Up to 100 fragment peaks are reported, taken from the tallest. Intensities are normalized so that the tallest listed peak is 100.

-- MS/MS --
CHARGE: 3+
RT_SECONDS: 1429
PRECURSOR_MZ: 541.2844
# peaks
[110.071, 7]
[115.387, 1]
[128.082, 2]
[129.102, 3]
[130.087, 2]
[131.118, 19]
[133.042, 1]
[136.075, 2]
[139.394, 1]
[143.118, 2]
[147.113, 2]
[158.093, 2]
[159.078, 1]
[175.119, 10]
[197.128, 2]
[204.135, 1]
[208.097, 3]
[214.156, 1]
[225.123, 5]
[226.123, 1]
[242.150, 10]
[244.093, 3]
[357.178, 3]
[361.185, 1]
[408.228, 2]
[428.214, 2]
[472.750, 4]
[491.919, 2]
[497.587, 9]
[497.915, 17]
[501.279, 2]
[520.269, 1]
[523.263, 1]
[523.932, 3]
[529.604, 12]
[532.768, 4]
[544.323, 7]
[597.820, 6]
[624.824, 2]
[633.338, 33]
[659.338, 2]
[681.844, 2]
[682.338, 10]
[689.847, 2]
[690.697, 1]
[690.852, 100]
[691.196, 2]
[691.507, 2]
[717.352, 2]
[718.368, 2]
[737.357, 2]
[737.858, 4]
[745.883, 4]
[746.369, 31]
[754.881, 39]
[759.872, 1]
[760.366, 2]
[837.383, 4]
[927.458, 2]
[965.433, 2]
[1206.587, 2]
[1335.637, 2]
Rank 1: LQDAIHERDQLQR
Est. probability: 50%
Alternatives: LQDALHERDQLQR (50%)
The I/L forms fit the peaks equally well.
Peak assignments (top candidate): immonium H at 110.071, y1-NH3+ at 158.093, y1+ at 175.119, a2+ at 214.156, b2-NH3+ at 225.123, b2-NH3+ iso1 at 226.123, b2+ at 242.150, int QD at 244.093, b3+ at 357.178, y6++ at 408.228, b4+ at 428.214, y7++ at 472.750, y8-NH3++ at 532.768, y4+ at 544.323, y9++ at 597.820, y10-NH3++ at 624.824, y10++ at 633.338, y11-H2O++ at 681.844, y11-NH3++ at 682.338, y11++ at 690.852, y12-H2O++ at 745.883, y12-NH3++ at 746.369, y12++ at 754.881, y7-NH3+ at 927.458, b10+ at 1206.587

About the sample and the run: The study's record names Homo sapiens and Mus musculus. Sample conditions: strain: C57BL/6; material: cerebellum; genotype: Sacs knockout; extract: whole tissue lysate (8 M urea); method: Orbitrap Exploris 480. The protease used was trypsin. These are HCD spectra.